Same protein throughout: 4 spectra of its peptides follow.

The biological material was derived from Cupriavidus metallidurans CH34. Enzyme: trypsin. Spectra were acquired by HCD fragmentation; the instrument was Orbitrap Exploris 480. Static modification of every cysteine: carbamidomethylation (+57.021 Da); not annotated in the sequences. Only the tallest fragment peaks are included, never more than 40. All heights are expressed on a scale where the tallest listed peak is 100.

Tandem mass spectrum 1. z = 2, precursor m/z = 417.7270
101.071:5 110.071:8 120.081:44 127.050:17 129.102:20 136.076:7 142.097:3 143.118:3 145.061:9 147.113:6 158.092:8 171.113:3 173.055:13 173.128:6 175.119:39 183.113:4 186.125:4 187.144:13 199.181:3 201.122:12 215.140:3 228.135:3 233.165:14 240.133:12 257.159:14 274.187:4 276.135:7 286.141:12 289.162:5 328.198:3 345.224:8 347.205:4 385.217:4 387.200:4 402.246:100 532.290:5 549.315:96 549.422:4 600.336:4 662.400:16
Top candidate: GDLFGAVR
Posterior probability: 0.99
Assigned peaks: y4 402.246, y5 549.315, imm. F 120.081, y1 175.119, y6 662.400, y2-17 257.159, b2 173.055, b3 286.141, a2 145.061, y1-17 158.092, y3 345.224, internal FGA 276.135, y5-17 532.290, y2 274.187, y4-17 385.217, y3-17 328.198, internal AV-28 143.118, internal GAV 228.135, internal AV 171.113

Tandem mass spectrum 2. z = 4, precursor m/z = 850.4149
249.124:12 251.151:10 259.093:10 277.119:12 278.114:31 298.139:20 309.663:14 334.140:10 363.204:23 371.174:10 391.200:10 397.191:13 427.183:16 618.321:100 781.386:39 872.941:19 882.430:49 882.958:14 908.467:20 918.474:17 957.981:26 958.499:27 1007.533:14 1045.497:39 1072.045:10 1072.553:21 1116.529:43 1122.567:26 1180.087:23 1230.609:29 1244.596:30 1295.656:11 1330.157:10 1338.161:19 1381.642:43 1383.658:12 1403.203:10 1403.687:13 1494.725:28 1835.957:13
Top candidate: AVGYGFESQTDTEVVAHLIHQAYTYPSSATR
Posterior probability: 0.99
Assigned peaks: y6 618.321, y8 882.430, y10 1116.529, y12 1381.642, y7 781.386, y9 1045.497, internal GYG 278.114, y11 1244.596, y22^2 1230.609, y13 1494.725, y20^2 1122.567, y17^2 957.981, y21^2 1180.087, a4 363.204, y19^2+i 1072.553, y16^2 908.467, y15^2 872.941, y24^2 1338.161, y6^2 309.663, y18^2 1007.533, internal FE 277.119, internal FE-28 249.124, internal GFE 334.140, y19^2 1072.045, internal HL 251.151, b4 391.200

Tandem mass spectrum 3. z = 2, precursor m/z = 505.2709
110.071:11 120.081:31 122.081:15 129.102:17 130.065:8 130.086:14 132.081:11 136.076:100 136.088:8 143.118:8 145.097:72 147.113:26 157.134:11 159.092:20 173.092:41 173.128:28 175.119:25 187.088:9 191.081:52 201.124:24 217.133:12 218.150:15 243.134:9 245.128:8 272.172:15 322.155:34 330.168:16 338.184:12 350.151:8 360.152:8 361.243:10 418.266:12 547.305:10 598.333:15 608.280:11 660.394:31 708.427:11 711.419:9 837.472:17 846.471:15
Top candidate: YWLESIAK
Posterior probability: 0.99
Assigned peaks: imm. Y 136.076, a2 322.155, y6 660.394, y1 147.113, y2-17 201.124, imm. W 159.092, y1-18 129.102, internal LES 330.168, y7 846.471, y2 218.150, y1-17 130.086, y4 418.266, y5 547.305, b2 350.151

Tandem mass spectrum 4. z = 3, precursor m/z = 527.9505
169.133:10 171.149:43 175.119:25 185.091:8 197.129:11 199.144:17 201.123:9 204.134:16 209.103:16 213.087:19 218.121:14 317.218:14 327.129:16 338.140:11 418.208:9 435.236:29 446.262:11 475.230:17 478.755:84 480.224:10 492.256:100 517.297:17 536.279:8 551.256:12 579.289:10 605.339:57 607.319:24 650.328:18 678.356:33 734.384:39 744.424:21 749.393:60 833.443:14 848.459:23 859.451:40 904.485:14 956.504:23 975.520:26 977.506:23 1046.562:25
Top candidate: VVEAHAAAVELGPYR
Posterior probability: 0.99
Assigned peaks: y4 492.256, b8 749.393, y5 605.339, a2 171.149, y6 734.384, b7 678.356, y3 435.236, y9 975.520, y10 1046.562, y1 175.119, b6 607.319, b10 977.506, b9 848.459, b2 199.144, y4-17 475.230, internal AH 209.103, y8 904.485, y3^2 218.121, y7 833.443, y3-17 418.208, b5 536.279
Another precursor seems to contribute: VPDNLAELGK (2+), giving b2 197.129, y2 204.134, y3 317.218, y4 446.262, y5 517.297, y7 744.424, y8 859.451, y9 956.504

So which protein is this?
Glutamine--fructose-6-phosphate aminotransferase [isomerizing] (glmS, Q1LS03).

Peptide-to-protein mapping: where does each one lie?
AVGYGFESQTDTEVVAHLIHQAYTYPSSATR (114-144), GDLFGAVR (145-152), VVEAHAAAVELGPYR (241-255), YWLESIAK (315-322).

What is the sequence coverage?
62/612 residues (10%).